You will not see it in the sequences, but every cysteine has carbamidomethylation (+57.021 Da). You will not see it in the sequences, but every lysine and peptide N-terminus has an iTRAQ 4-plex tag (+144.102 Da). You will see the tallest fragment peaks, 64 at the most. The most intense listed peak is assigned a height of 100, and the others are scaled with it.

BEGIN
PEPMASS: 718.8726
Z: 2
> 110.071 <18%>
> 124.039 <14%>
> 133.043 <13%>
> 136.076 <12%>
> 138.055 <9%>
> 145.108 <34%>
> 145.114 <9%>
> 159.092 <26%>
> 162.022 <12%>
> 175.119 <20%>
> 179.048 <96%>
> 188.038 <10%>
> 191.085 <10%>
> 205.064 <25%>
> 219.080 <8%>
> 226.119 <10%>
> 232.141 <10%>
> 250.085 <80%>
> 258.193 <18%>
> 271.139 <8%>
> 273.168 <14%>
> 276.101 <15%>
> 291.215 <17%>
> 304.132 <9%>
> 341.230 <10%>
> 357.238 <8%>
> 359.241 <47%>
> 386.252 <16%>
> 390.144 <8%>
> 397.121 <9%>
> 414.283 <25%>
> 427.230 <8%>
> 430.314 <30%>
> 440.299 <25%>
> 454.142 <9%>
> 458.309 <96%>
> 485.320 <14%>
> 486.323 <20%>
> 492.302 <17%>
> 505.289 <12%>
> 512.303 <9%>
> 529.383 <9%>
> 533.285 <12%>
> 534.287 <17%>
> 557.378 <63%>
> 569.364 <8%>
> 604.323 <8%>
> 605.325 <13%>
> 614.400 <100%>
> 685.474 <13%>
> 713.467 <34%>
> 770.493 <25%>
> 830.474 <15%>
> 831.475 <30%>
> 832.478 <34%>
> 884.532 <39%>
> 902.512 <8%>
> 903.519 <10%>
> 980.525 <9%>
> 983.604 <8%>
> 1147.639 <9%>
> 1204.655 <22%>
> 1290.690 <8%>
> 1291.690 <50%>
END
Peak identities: 179.048: y1; 250.085: y2; 397.121: y3; 454.142: y4; 258.193: b1; 359.241: b2; 458.309: b3; 557.378: b4; 614.400: b5; 713.467: b6; 770.493: b7; 884.532: b8; 983.604: b9; 390.144: y4-CH4SO; 341.230: b2-H2O; 440.299: b3-H2O; 430.314: a3; 529.383: a4; 685.474: a6; 191.085: internal-M(ox)A-CO; 205.064: internal-GM(ox); 219.080: internal-M(ox)A; 271.139: internal-VGN; 276.101: internal-GM(ox)A; 304.132: internal-VGM(ox); 133.043: imm(C(cam)); 145.108: whole tag
Sequence: ITVVGVGNVGM(ox)AC (0.99)
Modifications: oxidation on M11
Theoretical neutral mass: 1435.7285 Da
Error: +1.5 ppm
Bond coverage: 12 of 12
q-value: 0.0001
Protein match: L-lactate dehydrogenase C chain (Ldhc, P00342)
Order not fixed by the main ion series: none

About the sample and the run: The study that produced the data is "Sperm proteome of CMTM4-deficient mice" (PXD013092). The sample is from Mus musculus. Conditions of this sample: material: sperm; itraq mix: Cmtm4 knockout and wild type. Digestion protease: trypsin. Instrument of acquisition: Q Exactive.